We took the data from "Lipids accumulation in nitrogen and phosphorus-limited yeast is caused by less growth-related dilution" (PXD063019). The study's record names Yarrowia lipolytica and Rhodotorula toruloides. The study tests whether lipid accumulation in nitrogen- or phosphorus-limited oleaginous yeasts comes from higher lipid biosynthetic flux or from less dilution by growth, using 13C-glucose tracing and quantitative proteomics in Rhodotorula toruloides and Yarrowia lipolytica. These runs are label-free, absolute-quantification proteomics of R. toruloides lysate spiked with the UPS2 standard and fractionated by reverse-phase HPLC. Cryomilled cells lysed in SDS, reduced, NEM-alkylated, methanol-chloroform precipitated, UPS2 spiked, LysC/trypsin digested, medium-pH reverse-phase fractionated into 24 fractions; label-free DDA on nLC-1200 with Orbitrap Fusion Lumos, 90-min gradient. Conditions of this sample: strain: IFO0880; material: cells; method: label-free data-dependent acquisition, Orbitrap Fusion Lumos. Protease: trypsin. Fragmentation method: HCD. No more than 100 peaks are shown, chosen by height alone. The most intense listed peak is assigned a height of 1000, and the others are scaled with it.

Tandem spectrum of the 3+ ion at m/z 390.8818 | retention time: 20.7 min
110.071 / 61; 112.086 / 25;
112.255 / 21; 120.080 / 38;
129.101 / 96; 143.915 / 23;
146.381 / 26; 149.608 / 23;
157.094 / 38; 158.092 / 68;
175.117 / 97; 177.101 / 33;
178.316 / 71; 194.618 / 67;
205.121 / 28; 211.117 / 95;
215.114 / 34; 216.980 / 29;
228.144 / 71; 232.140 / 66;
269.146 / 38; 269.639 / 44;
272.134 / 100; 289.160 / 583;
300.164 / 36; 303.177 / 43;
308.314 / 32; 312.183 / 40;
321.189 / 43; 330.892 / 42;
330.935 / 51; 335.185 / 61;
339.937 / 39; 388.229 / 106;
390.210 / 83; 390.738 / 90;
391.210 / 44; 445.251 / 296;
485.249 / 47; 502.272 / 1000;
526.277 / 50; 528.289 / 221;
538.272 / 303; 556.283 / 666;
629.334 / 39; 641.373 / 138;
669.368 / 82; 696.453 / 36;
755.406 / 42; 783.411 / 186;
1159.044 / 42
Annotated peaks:
175.117,y1 +R
232.140,y2 +G
289.160,y3 +G
388.229,y4 +V
194.618,y4^2+
445.251,y5 +G
502.272,y6 +G
228.144,b2 +AR
556.283,b6
669.368,b7 +L
335.185,b7^2+
783.411,b9 +GG
158.092,y1-17
215.114,y2-17
272.134,y3-17
485.249,y6-17
211.117,b2-17
538.272,b6-18
269.639,b6-18^2+
528.289,a6
641.373,a7
112.086,Imm-R-17
Leading candidate: ARPGSSLGGVGGR
How sure: 99%
Not ruled out: none
Chemical formula: C47H83N19O16; Theoretical neutral mass: 1169.6265 Da; Precursor error: -2.5 ppm; Protein match: Cell wall surface anchor family protein (FGENESH: predicted gene_12.136, A0A0K3CNQ7); Observed mass: 1169.624 Da